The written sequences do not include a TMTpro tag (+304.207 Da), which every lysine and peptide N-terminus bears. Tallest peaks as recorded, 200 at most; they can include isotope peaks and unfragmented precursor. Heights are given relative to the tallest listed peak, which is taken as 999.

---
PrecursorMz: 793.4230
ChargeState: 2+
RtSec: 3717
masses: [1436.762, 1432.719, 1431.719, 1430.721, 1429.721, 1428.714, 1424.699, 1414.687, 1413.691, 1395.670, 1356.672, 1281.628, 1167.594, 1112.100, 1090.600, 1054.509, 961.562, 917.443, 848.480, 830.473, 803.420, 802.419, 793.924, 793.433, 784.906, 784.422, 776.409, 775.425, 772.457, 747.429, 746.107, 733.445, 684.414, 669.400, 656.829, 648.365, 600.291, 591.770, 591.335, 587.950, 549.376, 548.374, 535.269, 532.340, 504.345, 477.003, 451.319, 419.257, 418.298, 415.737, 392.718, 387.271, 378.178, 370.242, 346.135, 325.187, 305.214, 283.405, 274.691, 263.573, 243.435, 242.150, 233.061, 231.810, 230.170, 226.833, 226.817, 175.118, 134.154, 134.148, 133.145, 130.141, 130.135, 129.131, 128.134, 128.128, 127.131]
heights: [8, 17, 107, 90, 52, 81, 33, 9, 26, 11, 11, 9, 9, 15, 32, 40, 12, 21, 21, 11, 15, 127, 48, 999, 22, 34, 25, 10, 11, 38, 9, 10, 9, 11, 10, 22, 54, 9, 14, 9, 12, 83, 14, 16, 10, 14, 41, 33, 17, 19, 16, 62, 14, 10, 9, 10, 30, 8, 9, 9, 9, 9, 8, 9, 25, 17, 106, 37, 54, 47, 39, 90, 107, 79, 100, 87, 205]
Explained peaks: 175.118 y1 +R | 387.271 y3 +LV | 802.419 y6 +WND | 917.443 y7 +D | 1054.509 y8 +H | 1167.594 y9 +I | 419.257 b1 +N | 532.340 b2 +I | 669.400 b3 +H | 784.422 b4 +D | 600.291 b7(2+) +WND | 656.829 b8(2+) +L | 370.242 y3-NH3 | 504.345 a2 | 784.906 precursor-NH3(2+) | 305.214 whole tag | 127.131 tag reporter | 128.128 tag reporter | 128.134 tag reporter | 129.131 tag reporter | 130.135 tag reporter | 130.141 tag reporter | 133.145 tag reporter | 134.148 tag reporter | 134.154 tag reporter | 803.420 y6 M+1
Peptide matches:
- NIHDWNDLVR (99%)
Modifications: only the fixed ones; Molecular formula: C64[13C]7H109N19[15N]2O20; Calculated mass: 1584.8333 Da; Share of listed intensity explained: 38%; Backbone bonds with an ion: 7 of 9; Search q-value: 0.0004; Measured neutral mass: 1584.831 Da

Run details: The proteins underwent trypsin digestion. Run on Orbitrap Fusion Lumos.